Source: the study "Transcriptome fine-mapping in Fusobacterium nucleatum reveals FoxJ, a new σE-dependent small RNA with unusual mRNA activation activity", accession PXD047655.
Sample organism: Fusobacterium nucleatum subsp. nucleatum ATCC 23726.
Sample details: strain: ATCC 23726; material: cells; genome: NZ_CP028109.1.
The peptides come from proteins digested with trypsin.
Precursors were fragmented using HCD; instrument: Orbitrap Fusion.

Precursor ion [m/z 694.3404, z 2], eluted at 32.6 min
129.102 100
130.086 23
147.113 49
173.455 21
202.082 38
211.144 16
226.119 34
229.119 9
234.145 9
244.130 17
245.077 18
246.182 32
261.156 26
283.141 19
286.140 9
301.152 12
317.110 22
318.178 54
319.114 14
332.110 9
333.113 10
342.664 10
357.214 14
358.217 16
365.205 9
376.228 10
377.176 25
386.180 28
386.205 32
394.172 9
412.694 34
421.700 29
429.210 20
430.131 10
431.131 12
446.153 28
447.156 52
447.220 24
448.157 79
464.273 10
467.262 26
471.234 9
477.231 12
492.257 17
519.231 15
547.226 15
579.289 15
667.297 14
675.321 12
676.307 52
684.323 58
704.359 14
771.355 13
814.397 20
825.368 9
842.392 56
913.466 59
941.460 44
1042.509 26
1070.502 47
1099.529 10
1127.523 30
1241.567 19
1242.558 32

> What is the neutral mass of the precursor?
(m/z − 1.00728) × 2 = 1386.666 Da.

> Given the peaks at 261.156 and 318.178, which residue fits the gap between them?
The gap equals 57.022 and corresponds to glycine (G), which has a residue mass of 57.021.

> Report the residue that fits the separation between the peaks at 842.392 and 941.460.
The gap amounts to 99.068; the matching residue is valine (V) at residue mass 99.068.

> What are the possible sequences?
RAHGFDSAVEGNK
Match probability: 0.99

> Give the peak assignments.
| m/z | ion |
|---|---|
| 129.102 | y1-H2O |
| 130.086 | y1-NH3 |
| 147.113 | y1 |
| 229.119 | internal-VE |
| 244.130 | y2-NH3 |
| 261.156 | y2 |
| 286.140 | internal-VEG |
| 301.152 | y3-NH3 |
| 318.178 | y3 |
| 342.664 | b6^2 |
| 365.205 | b3 |
| 377.176 | b7-H2O^2 |
| 386.180 | b7^2 |
| 412.694 | b8-H2O^2 |
| 421.700 | b8^2 |
| 429.210 | y4-H2O |
| 447.220 | y4 |
| 471.234 | b9^2 |
| 667.297 | b6-NH3 |
| 684.323 | b6 |
| 704.359 | y7 |
| 771.355 | b7 |
| 814.397 | a8 |
| 825.368 | b8-NH3 |
| 842.392 | b8 |
| 913.466 | a9 |
| 941.460 | b9 |
| 1042.509 | a10 |
| 1070.502 | b10 |
| 1099.529 | a11 |
| 1127.523 | b11 |
| 1241.567 | b12 |

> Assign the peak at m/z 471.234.
What appears at m/z 471.234 is b9^2, namely the first 9 residues (RAHGFDSAV), charge 2+.

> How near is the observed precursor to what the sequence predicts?
The error is +1.6 ppm relative to the theoretical m/z of 694.3393.